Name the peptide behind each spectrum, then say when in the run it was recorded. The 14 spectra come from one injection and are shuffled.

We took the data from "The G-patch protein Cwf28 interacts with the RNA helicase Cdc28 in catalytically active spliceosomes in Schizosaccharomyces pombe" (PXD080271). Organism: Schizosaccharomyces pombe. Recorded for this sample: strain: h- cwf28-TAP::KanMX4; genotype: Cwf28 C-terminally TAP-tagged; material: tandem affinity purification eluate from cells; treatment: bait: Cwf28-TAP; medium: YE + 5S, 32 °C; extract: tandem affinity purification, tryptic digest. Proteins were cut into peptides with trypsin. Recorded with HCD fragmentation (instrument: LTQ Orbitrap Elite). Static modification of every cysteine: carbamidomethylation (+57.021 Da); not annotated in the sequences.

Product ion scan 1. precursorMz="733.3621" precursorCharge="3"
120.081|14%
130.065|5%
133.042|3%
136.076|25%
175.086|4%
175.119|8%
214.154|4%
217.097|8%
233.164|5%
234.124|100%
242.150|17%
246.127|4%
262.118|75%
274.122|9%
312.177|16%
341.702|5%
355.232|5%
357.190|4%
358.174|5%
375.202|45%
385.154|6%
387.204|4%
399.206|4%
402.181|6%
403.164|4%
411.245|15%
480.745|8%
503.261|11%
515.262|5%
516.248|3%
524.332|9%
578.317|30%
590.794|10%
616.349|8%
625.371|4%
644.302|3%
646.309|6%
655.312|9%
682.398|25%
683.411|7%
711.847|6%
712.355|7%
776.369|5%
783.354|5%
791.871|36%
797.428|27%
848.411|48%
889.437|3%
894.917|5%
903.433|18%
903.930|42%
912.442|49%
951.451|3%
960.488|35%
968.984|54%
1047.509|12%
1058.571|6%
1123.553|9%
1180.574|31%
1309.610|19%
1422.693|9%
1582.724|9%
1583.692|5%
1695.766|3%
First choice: NFIQLCLEGYYDGTIVHR (firm)
Fragment assignments:
immonium F: 120.081
immonium C(cam): 133.042
immonium Y: 136.076
y1: 175.119
internal-IQ-CO: 214.154
a2: 234.124
internal-IQ: 242.150
internal-LC-CO: 246.127
b2: 262.118
internal-LC: 274.122
y2: 312.177
y6^2: 341.702
internal-IQL: 355.232
b3-H2O: 357.190
b3-NH3: 358.174
b3: 375.202
internal-CLE-H2O: 385.154
internal-LCL: 387.204
internal-QLC: 402.181
internal-CLE: 403.164
y3: 411.245
y8^2: 480.745
b4: 503.261
internal-IQLC: 515.262
internal-LCLE: 516.248
y4: 524.332
y10^2: 590.794
b5: 616.349
y5: 625.371
y11-H2O^2: 646.309
y11^2: 655.312
y6: 682.398
y12^2: 711.847
y12^2 iso1: 712.355
b6: 776.369
y13-NH3^2: 783.354
y13^2: 791.871
y7: 797.428
y14^2: 848.411
y15-H2O^2: 903.433
y15-NH3^2: 903.930
y15^2: 912.442
y8: 960.488
y16^2: 968.984
y9: 1123.553
y10: 1180.574
y11: 1309.610
y12: 1422.693
y13: 1582.724
Recorded at 63.8 min

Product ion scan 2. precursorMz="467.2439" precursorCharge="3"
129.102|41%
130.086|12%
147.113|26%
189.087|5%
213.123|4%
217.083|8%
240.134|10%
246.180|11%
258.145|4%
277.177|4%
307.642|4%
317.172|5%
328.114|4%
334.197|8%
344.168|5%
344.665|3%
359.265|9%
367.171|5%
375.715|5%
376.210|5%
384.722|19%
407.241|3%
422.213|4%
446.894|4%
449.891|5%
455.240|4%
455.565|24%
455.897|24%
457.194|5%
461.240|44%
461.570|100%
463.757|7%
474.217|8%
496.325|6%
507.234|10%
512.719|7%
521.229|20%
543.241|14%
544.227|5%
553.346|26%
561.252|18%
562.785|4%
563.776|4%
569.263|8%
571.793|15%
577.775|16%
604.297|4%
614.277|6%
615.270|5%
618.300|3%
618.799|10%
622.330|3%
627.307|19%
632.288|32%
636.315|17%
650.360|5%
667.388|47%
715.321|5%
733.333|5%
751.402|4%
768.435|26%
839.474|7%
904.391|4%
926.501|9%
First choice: KESESATNGHLVK (firm)
Fragment assignments:
y1-H2O: 129.102
y1-NH3: 130.086
y1: 147.113
internal-ES-CO: 189.087
internal-ES: 217.083
b2-H2O: 240.134
y2: 246.180
b2: 258.145
y5^2: 277.177
b6-H2O^2: 307.642
y6^2: 334.197
y3: 359.265
b7^2: 367.171
y7-H2O^2: 375.715
y7-NH3^2: 376.210
y7^2: 384.722
internal-GHLV: 407.241
internal-NGHL: 422.213
y9-NH3^2: 455.240
b4-NH3: 457.194
prec-H2O^3: 461.240
prec-NH3^3: 461.570
y9^2: 463.757
b4: 474.217
y4: 496.325
b10-NH3^2: 512.719
b10^2: 521.229
b5-H2O: 543.241
b5-NH3: 544.227
y5: 553.346
b5: 561.252
y11-H2O^2: 562.785
b11-NH3^2: 569.263
y11^2: 571.793
b11^2: 577.775
a6: 604.297
b6-H2O: 614.277
b6-NH3: 615.270
b12-H2O^2: 618.300
b12-NH3^2: 618.799
b12^2: 627.307
b6: 632.288
y12^2: 636.315
y6-NH3: 650.360
y6: 667.388
b7-H2O: 715.321
b7: 733.333
y7-NH3: 751.402
y7: 768.435
y8: 839.474
b9: 904.391
y9: 926.501
Recorded at 27.5 min

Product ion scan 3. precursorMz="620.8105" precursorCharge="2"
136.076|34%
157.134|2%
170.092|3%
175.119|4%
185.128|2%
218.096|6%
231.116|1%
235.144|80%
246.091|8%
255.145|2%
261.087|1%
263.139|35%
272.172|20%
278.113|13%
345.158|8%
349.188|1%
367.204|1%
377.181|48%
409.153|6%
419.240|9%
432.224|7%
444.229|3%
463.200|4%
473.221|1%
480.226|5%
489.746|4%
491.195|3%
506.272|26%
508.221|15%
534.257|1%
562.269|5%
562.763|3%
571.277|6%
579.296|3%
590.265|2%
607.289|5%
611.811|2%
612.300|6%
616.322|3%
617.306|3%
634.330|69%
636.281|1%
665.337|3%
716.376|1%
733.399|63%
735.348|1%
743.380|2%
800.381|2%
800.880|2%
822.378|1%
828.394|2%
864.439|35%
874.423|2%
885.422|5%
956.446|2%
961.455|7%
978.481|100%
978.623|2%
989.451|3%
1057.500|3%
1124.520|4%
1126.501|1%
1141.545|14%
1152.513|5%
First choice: VYNMVQSFPR (firm)
Fragment assignments:
immonium Y: 136.076
y1: 175.119
internal-NM-CO: 218.096
internal-MV: 231.116
a2: 235.144
internal-NM: 246.091
y2-NH3: 255.145
b2: 263.139
y2: 272.172
internal-YN: 278.113
internal-NMV: 345.158
a3: 349.188
y6^2: 367.204
b3: 377.181
internal-YNM: 409.153
y3: 419.240
internal-NMVQ: 473.221
a4: 480.226
y8^2: 489.746
b4-NH3: 491.195
y4: 506.272
b4: 508.221
y9-H2O^2: 562.269
y9-NH3^2: 562.763
y9^2: 571.277
a5: 579.296
b5-NH3: 590.265
b5: 607.289
prec-NH3^2: 612.300
y5-H2O: 616.322
y5-NH3: 617.306
y5: 634.330
y6-NH3: 716.376
y6: 733.399
b6: 735.348
b7: 822.378
y7: 864.439
y8-NH3: 961.455
y8: 978.481
y9-NH3: 1124.520
y9: 1141.545
Recorded at 51.2 min

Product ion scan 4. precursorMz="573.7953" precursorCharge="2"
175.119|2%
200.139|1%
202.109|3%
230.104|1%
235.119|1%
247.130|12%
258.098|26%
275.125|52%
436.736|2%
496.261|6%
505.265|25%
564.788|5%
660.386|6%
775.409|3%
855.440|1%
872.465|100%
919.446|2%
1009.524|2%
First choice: HHPDLVLCR (firm)
Fragment assignments:
y1: 175.119
internal-HP: 235.119
a2: 247.130
b2: 275.125
y7^2: 436.736
y8-H2O^2: 496.261
y8^2: 505.265
prec-H2O^2: 564.788
y5: 660.386
y6: 775.409
y7-NH3: 855.440
y7: 872.465
y8: 1009.524
Recorded at 35.5 min

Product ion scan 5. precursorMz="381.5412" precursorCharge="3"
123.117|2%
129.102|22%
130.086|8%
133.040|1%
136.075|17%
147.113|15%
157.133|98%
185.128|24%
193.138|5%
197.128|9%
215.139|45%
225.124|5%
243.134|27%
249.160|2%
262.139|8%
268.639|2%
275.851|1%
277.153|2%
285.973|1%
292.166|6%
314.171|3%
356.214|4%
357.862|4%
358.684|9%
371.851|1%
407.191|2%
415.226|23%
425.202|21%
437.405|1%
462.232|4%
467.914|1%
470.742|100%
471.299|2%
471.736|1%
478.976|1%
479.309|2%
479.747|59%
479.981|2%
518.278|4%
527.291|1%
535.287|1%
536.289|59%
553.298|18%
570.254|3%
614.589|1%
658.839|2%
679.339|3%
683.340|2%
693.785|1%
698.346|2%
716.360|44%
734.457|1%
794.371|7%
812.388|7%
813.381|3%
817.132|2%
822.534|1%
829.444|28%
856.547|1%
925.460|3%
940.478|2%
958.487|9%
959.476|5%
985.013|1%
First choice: ALELYKYDK (firm)
Fragment assignments:
y1-H2O: 129.102
y1-NH3: 130.086
immonium Y: 136.075
y1: 147.113
a2: 157.133
b2: 185.128
internal-LE-CO: 215.139
internal-LE-H2O: 225.124
internal-LE: 243.134
y2: 262.139
y4-NH3^2: 268.639
y4^2: 277.153
internal-YK: 292.166
b3: 314.171
y8^3: 357.862
y5^2: 358.684
y3-H2O: 407.191
y6^2: 415.226
y3: 425.202
y7-H2O^2: 470.742
y7^2: 479.747
y4-H2O: 535.287
y8^2: 536.289
y4: 553.298
internal-YKYD: 570.254
y5-H2O: 698.346
y5: 716.360
y6: 829.444
y7-H2O: 940.478
y7: 958.487
Recorded at 43.0 min

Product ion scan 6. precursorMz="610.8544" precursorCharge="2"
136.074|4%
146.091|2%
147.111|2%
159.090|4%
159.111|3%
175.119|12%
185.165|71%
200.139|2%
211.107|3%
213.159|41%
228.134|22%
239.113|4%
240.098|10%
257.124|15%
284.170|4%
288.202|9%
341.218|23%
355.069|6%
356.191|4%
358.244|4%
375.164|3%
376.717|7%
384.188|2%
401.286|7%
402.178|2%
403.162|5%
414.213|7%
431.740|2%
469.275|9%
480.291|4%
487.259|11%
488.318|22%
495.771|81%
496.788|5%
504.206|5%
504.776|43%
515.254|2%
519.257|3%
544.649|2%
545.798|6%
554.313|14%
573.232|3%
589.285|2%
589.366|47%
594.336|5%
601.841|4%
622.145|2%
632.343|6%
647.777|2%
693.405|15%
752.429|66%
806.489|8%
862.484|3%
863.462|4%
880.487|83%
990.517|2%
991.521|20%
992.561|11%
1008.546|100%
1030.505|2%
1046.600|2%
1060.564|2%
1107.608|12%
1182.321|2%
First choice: IVQQYTSLIR (firm)
Fragment assignments:
immonium Y: 136.074
y1: 175.119
a2: 185.165
internal-VQ-CO: 200.139
b2: 213.159
internal-VQ: 228.134
internal-QQ: 257.124
y2: 288.202
b3: 341.218
internal-VQQ: 356.191
y6^2: 376.717
y3: 401.286
y7-H2O^2: 431.740
b4: 469.275
y4: 488.318
y8-H2O^2: 495.771
y8^2: 504.776
internal-VQQY: 519.257
y9-NH3^2: 545.798
y9^2: 554.313
y5: 589.366
b5: 632.343
y6: 752.429
y7-H2O: 862.484
y7-NH3: 863.462
y7: 880.487
y8-NH3: 991.521
y8: 1008.546
y9: 1107.608
Recorded at 50.0 min

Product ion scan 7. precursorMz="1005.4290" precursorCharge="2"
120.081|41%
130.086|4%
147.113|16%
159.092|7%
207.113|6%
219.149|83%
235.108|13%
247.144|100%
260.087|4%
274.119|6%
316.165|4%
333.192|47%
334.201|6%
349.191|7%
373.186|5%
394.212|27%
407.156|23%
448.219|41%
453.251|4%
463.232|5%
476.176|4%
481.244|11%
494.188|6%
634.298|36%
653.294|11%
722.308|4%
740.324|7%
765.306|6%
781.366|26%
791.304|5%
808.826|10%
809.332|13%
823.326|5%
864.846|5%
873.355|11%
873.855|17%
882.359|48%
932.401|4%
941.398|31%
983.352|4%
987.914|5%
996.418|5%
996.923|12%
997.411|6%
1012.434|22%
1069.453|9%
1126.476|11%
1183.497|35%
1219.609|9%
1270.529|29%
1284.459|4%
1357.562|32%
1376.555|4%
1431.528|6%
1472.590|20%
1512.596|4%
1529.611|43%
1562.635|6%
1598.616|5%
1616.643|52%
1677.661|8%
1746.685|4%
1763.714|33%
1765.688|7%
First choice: FVFSGDSSGNACFWDWK (firm)
Fragment assignments:
immonium F: 120.081
y1-NH3: 130.086
y1: 147.113
immonium W: 159.092
internal-FS-CO: 207.113
a2: 219.149
internal-FS: 235.108
b2: 247.144
internal-SGD: 260.087
y2-NH3: 316.165
y2: 333.192
b3: 394.212
internal-FSGD: 407.156
y3: 448.219
a4: 453.251
b4-H2O: 463.232
b4: 481.244
internal-CFW: 494.188
y4: 634.298
b6: 653.294
b7-H2O: 722.308
b7: 740.324
y13^2: 765.306
y5: 781.366
y14^2: 808.826
y14^2 iso1: 809.332
y15-H2O^2: 873.355
y15-H2O^2 iso1: 873.855
y15^2: 882.359
y6: 941.398
prec-H2O^2: 996.418
prec-NH3^2: 996.923
y7: 1012.434
b11: 1069.453
y8: 1126.476
y9: 1183.497
y10: 1270.529
y11: 1357.562
b13: 1376.555
y12: 1472.590
y13-NH3: 1512.596
y13: 1529.611
b14: 1562.635
y14: 1616.643
b15: 1677.661
y15-NH3: 1746.685
y15: 1763.714
Recorded at 68.8 min

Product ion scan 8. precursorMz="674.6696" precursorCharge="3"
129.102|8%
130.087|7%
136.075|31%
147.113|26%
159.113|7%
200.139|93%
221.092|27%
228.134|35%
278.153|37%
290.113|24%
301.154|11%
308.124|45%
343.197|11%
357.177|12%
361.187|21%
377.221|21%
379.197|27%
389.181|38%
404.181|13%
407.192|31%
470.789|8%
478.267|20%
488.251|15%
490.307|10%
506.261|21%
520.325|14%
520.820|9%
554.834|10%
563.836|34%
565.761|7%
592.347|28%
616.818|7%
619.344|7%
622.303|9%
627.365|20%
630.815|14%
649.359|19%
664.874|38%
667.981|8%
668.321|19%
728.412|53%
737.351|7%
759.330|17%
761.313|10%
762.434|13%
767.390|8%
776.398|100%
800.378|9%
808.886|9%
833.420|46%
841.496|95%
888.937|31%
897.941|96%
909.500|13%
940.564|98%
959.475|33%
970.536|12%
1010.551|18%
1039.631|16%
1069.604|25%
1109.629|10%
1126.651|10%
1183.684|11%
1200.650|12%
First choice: NIENPDTEVTFISADTKK (firm)
Fragment assignments:
y1-H2O: 129.102
y1-NH3: 130.087
y1: 147.113
a2: 200.139
b2: 228.134
b3: 357.177
y7: 762.434
y14-H2O^2: 767.390
y14^2: 776.398
y15^2: 833.420
y16-H2O^2: 888.937
y16^2: 897.941
y8: 909.500
y9: 1010.551
y10: 1109.629
Recorded at 49.6 min

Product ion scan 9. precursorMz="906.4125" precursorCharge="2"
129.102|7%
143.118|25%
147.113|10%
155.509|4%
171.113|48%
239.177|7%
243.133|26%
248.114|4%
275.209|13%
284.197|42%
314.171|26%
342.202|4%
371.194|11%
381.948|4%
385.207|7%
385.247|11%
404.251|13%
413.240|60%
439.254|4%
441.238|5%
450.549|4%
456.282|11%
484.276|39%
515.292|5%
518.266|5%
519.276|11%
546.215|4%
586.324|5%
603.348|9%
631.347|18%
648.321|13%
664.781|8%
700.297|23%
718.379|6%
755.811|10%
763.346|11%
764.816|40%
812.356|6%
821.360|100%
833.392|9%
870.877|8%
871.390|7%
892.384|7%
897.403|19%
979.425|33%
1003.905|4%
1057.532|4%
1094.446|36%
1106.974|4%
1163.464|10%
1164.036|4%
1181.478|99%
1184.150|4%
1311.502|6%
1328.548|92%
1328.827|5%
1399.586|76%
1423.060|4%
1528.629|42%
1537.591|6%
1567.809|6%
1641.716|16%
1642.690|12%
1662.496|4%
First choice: AVLEAFSDSEDEDEKK (firm)
Fragment assignments:
y1-H2O: 129.102
a2: 143.118
y1: 147.113
b2: 171.113
internal-LE: 243.133
y2: 275.209
b3: 284.197
internal-LEA: 314.171
internal-VLE: 342.202
a4: 385.247
y3: 404.251
b4: 413.240
a5: 456.282
b5: 484.276
y4: 519.276
a6: 603.348
b6: 631.347
y5: 648.321
y11^2: 664.781
y12^2: 700.297
b7: 718.379
y13-H2O^2: 755.811
y6: 763.346
y13^2: 764.816
y14-H2O^2: 812.356
y14^2: 821.360
b8: 833.392
y7: 892.384
prec-H2O^2: 897.403
y8: 979.425
y9: 1094.446
y10-H2O: 1163.464
y10: 1181.478
y11: 1328.548
y12: 1399.586
y13: 1528.629
y14: 1641.716
Recorded at 45.0 min

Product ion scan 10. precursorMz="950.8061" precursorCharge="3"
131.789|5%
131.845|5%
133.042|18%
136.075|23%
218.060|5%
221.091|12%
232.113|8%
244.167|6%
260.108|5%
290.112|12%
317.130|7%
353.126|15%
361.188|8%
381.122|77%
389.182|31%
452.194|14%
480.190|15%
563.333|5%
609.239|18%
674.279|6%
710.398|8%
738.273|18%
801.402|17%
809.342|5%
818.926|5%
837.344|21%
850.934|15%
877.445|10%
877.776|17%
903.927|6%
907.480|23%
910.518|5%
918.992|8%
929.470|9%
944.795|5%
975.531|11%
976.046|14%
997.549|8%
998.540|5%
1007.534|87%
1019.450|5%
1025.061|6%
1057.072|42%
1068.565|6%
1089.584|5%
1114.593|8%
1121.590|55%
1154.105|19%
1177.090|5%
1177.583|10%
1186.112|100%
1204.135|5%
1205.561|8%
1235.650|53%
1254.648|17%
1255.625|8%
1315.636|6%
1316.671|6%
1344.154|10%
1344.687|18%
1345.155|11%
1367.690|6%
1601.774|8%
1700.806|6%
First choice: YGCVEEVLSIVSM(ox)LGEASSLFYRPK (firm)
Fragment assignments:
immonium C(cam): 133.042
immonium Y: 136.075
internal-GC: 218.060
b2: 221.091
internal-CV-CO: 232.113
y2: 244.167
internal-CV: 260.108
internal-GCV: 317.130
a3: 353.126
b3: 381.122
a4: 452.194
b4: 480.190
y4: 563.333
b5: 609.239
y5: 710.398
b6: 738.273
y14^2: 801.402
b7: 837.344
y15^2: 850.934
y23^3: 877.445
y23^3 iso1: 877.776
y16^2: 907.480
y7: 910.518
prec-CH4SO^3: 929.470
prec-H2O^3: 944.795
y18-CH4SO^2: 975.531
y8: 997.549
y18-H2O^2: 998.540
y18^2: 1007.534
b9-H2O: 1019.450
y19^2: 1057.072
y9: 1068.565
y20^2: 1121.590
y21-H2O^2: 1177.090
y21-NH3^2: 1177.583
y21^2: 1186.112
y22^2: 1235.650
y11: 1254.648
y24^2: 1344.154
y14: 1601.774
Recorded at 83.4 min

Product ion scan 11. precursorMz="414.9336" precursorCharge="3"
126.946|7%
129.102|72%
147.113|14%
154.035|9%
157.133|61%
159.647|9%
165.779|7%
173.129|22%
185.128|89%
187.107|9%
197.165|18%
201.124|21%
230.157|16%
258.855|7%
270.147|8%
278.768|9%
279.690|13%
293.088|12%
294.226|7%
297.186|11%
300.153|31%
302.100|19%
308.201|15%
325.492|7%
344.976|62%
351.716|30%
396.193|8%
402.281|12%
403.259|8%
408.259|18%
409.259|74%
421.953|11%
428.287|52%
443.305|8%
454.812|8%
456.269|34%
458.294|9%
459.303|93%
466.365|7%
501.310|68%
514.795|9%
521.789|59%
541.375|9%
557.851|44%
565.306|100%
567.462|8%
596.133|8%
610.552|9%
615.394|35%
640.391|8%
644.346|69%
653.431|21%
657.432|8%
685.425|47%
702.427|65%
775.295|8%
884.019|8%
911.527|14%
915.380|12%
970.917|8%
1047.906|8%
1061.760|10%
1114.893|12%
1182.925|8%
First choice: KISVISGVGVRK (firm)
Fragment assignments:
y1-H2O: 129.102
y1: 147.113
y4^2: 230.157
y5^2: 279.690
y6^2: 308.201
y7^2: 351.716
y3: 402.281
y8^2: 408.259
prec-NH3^3: 409.259
b4: 428.287
y4: 459.303
y10^2: 501.310
b5: 541.375
y11^2: 557.851
y6: 615.394
a7: 657.432
b7: 685.425
y7: 702.427
Recorded at 36.2 min

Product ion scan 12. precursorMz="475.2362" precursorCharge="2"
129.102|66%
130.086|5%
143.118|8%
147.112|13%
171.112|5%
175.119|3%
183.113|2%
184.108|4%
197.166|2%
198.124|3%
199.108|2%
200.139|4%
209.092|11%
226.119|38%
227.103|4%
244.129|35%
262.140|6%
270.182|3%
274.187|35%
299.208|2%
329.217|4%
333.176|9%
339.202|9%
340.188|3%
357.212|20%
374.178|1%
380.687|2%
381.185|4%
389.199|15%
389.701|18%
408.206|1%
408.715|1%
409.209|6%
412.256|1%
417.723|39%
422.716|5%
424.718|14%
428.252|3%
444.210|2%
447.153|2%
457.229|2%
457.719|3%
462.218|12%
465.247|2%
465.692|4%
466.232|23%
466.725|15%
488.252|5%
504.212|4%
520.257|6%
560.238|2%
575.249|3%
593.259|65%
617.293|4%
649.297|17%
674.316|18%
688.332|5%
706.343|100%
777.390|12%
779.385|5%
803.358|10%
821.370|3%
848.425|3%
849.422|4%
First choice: DKIMEADK (firm)
Fragment assignments:
y1-H2O: 129.102
y1-NH3: 130.086
y1: 147.112
b2-H2O: 226.119
b2-NH3: 227.103
b2: 244.129
y2: 262.140
a3: 329.217
y3: 333.176
b3-H2O: 339.202
b3-NH3: 340.188
b3: 357.212
y7-H2O^2: 408.715
y7-NH3^2: 409.209
y7^2: 417.723
y4-H2O: 444.210
internal-MEAD: 447.153
y4: 462.218
prec-H2O^2: 466.232
prec-NH3^2: 466.725
b4: 488.252
y5-H2O: 575.249
y5: 593.259
b5: 617.293
b6: 688.332
y6: 706.343
b7: 803.358
Recorded at 29.6 min

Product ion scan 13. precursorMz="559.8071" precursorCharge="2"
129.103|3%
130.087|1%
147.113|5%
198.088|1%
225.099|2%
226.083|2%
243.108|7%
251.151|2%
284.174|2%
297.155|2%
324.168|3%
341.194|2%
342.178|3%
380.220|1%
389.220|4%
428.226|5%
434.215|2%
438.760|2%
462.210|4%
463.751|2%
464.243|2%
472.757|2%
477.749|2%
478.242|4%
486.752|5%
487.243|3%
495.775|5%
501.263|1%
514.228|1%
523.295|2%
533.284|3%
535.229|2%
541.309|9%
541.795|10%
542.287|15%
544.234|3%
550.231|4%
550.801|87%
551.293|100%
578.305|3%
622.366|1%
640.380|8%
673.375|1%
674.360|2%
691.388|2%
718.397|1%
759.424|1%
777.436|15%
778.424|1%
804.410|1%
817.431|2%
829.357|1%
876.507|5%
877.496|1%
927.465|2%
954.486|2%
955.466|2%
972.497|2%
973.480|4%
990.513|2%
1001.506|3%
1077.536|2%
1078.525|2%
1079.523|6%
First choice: QNVHVLSGHK (firm)
Fragment assignments:
y1-H2O: 129.103
y1-NH3: 130.087
y1: 147.113
b2-H2O: 225.099
b2-NH3: 226.083
b2: 243.108
y2: 284.174
b3-H2O: 324.168
y3: 341.194
b3: 342.178
y7-H2O^2: 380.220
y7^2: 389.220
y4: 428.226
y8^2: 438.760
b4-NH3: 462.210
b9-H2O^2: 477.749
b9-NH3^2: 478.242
b9^2: 486.752
y9^2: 495.775
y5-H2O: 523.295
y5: 541.309
prec-H2O^2: 550.801
prec-NH3^2: 551.293
b5: 578.305
y6-H2O: 622.366
y6: 640.380
b6-H2O: 673.375
b6-NH3: 674.360
b6: 691.388
y7-H2O: 759.424
y7: 777.436
b7: 778.424
b8-H2O: 817.431
y8: 876.507
b9-H2O: 954.486
b9-NH3: 955.466
b9: 972.497
Recorded at 28.0 min

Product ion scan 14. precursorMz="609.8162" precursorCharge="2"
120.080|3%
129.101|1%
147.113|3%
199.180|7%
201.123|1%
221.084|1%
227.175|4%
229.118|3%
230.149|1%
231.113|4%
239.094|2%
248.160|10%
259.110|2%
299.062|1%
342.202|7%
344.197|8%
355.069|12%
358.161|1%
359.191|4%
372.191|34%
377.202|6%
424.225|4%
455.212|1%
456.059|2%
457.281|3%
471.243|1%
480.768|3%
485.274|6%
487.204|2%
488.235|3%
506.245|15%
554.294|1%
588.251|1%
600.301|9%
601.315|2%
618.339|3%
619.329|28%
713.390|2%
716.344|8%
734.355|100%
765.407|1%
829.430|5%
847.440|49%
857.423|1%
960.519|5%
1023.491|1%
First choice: (pyro)-QFLLDLEETK (firm)
Fragment assignments:
immonium F: 120.080
y1-H2O: 129.101
y1: 147.113
internal-LL-CO: 199.180
internal-LD-CO: 201.123
internal-LL: 227.175
internal-LD: 229.118
y2-H2O: 230.149
a2: 231.113
y2: 248.160
b2: 259.110
internal-LLD: 342.202
a3: 344.197
internal-DLE: 358.161
y3-H2O: 359.191
b3: 372.191
y3: 377.202
y7^2: 424.225
a4: 457.281
internal-LDLE: 471.243
y8^2: 480.768
b4: 485.274
internal-DLEE: 487.204
y4-H2O: 488.235
y4: 506.245
y9^2: 554.294
b5: 600.301
y5-H2O: 601.315
y5: 619.329
b6: 713.390
y6-H2O: 716.344
y6: 734.355
y7-H2O: 829.430
y7: 847.440
y8: 960.519
Recorded at 76.4 min